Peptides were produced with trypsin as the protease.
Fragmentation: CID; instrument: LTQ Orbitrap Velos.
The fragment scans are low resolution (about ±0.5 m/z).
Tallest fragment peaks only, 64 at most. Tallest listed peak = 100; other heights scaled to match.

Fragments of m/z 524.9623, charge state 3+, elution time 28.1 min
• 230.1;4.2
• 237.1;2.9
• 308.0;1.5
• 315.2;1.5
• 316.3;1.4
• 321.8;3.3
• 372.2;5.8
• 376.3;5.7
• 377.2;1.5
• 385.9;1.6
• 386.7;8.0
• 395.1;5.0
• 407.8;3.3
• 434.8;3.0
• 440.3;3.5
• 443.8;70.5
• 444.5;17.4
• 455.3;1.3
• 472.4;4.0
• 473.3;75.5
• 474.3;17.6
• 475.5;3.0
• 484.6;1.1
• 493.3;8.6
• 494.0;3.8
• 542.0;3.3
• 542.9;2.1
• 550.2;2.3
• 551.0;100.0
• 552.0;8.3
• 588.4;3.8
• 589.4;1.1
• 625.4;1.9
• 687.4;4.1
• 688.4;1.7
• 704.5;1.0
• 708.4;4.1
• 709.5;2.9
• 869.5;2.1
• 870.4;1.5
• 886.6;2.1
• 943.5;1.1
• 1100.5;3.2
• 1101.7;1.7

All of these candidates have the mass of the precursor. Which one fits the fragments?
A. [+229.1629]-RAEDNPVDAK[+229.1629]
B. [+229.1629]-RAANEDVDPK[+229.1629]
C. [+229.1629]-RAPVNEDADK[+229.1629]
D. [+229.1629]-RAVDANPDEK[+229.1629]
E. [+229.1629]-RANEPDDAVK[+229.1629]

Best fit: B

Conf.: 99%
Labelled peaks:
- y2++, 237.1
- b4++, 321.8
- y1, 376.3
- y1 iso1, 377.2
- b5++, 386.7
- b6-H2O++, 434.8
- b2-NH3, 440.3
- b6++, 443.8
- y2, 473.3
- y2 iso1, 474.3
- b7++, 493.3
- b8++, 551.0
- y3, 588.4
- y3 iso1, 589.4
- y4, 687.4
- y4 iso1, 688.4
- b6-NH3, 869.5
- b6, 886.6
- b8, 1100.5
- b8 iso1, 1101.7